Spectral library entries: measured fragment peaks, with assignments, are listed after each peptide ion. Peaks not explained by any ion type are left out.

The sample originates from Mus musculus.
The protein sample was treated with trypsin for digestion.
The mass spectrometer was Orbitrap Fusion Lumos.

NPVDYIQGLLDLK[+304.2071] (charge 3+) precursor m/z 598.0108
(136.075) 56 immonium Y; (143.117) 52 int GL-CO; (169.133) 23 int PV-CO;
(171.112) 25 int GL; (186.087) 25 int QG; (197.128) 32 int PV;
(201.123) 102 int LD-CO; (212.102) 45 b2; (229.118) 59 int LD;
(242.149) 26 int IQ; (294.144) 41 b3-NH3; (299.171) 24 int IQG;
(305.214) 160 intact tag; (311.171) 64 b3; (312.155) 94 int PVD;
(409.171) 39 b4-NH3; (426.197) 140 b4; (451.319) 999 y1;
(475.218) 76 int PVDY; (561.265) 60 a5; (564.403) 385 y2;
(572.234) 86 b5-NH3; (588.301) 45 int PVDYI; (589.261) 220 b5;
(661.419) 43 y3-H2O; (674.349) 50 a6; (679.429) 370 y3;
(685.318) 39 b6-NH3; (702.344) 152 b6; (792.513) 116 y4;
(830.402) 63 b7; (870.397) 57 b8-NH3; (887.423) 210 b8;
(1000.507) 24 b9
Confidence in the match: near certain